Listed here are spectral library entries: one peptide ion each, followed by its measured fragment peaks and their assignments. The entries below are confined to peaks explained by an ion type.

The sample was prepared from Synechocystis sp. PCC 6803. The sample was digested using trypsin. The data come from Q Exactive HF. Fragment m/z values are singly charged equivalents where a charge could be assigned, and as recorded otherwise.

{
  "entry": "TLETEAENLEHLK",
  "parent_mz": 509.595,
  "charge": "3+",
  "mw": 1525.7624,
  "ions": [[102.055, 169, "imm E"], [110.071, 71, "imm H"], [129.102, 171, "y1-H2O+"], [147.113, 126, "y1+"], [187.144, 999, "a2+"], [215.139, 202, "b2+"], [397.255, 47, "y3+"], [526.298, 66, "y4+"], [639.380, 32, "y5+"], [753.424, 157, "y6+"], [882.465, 74, "y7+"], [953.504, 92, "y8+"]]
}
Confidence: confident, 99%

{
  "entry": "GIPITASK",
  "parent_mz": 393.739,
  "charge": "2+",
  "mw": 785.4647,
  "ions": [[129.102, 171, "y1-H2O+"], [130.086, 59, "y1-NH3+"], [143.118, 827, "a2+"], [147.113, 105, "y1+"], [171.113, 109, "b2+"], [173.092, 14, "TA internal"], [183.149, 344, "IP-CO internal"], [211.144, 136, "IP internal"], [216.134, 30, "y2-H2O+"], [234.144, 104, "y2+"], [294.181, 22, "PIT-H2O internal"], [299.681, 24, "y6-H2O++"], [305.181, 66, "y3+"], [312.191, 55, "PIT internal"], [383.228, 40, "PITA internal"], [388.218, 31, "y4-H2O+"], [406.229, 490, "y4+"], [470.261, 22, "PITAS internal"], [501.302, 12, "y5-H2O+"], [519.313, 207, "y5+"], [598.356, 33, "y6-H2O+"], [616.365, 999, "y6+"]]
}
Confidence: confident, 99%

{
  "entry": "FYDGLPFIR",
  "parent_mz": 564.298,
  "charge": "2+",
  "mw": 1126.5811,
  "ions": [[120.081, 999, "imm F"], [136.076, 649, "imm Y"], [175.119, 165, "y1+"], [268.165, 62, "GLP internal"], [283.144, 689, "a2+"], [286.141, 86, "DGL internal"], [311.139, 62, "b2+"], [515.297, 76, "y4-NH3+"], [532.324, 624, "y4+"], [702.429, 527, "y6+"], [817.456, 821, "y7+"], [980.519, 145, "y8+"]]
}
Confidence: confident, 99%

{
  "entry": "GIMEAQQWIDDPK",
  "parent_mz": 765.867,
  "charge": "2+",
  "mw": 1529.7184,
  "ions": [[104.053, 554, "imm M"], [129.102, 140, "y1-H2O+"], [143.118, 501, "a2+"], [147.112, 59, "y1+"], [171.112, 165, "b2+"], [226.154, 124, "y2-H2O+"], [233.095, 50, "ME-CO internal"], [244.165, 999, "y2+"], [257.124, 85, "QQ internal"], [261.090, 421, "ME internal"], [302.153, 107, "b3+"], [328.161, 57, "AQQ internal"], [332.127, 167, "MEA internal"], [474.219, 279, "y4+"], [514.241, 57, "AQQW internal"], [587.302, 155, "y5+"], [773.380, 266, "y6+"], [901.441, 81, "y7+"], [1029.501, 64, "y8+"], [1100.533, 317, "y9+"], [1229.573, 146, "y10+"]]
}
Confidence: confident, 99%